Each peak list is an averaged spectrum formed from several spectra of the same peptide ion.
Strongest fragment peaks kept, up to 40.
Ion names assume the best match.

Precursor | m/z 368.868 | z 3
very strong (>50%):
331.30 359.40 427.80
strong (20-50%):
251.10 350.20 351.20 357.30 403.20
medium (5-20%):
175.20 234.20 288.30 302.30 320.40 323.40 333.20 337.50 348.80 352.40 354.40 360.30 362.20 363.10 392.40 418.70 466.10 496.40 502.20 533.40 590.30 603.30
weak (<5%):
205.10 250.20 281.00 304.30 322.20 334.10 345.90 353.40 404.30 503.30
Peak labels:
- y1 +R, 175.20
- y3 +VE, 403.20
- y4 +V, 502.20
- y5++ +H, 320.40
- y6++ +G, 348.80
- y8++ +AS, 427.80
- y9++ +H, 496.40
- y9+++, 331.30
- b2 +IH, 251.10
- b3 +A, 322.20
- b4++ +S, 205.10
- b6 +GH, 603.30
- b6++, 302.30
- y8-H2O++, 418.70
- y7++ or b8-H2O++, 392.40
- y3 isotope, 404.30
- y4 isotope, 503.30
Ranked matches: {"IHASGHVVER": "99%"}
Mods: none
Molecular formula: C47H77N17O14
Theoretical neutral mass: 1103.5836 Da
Matched intensity: 54%
Backbone bonds with an ion: 8 of 9
Taxon: Schizosaccharomyces pombe
Order not shown by the fragments: V8-E9

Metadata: The sample is from Schizosaccharomyces pombe. Precursors were fragmented using CID. Fragments were measured at unit resolution, so match them within 0.5 m/z.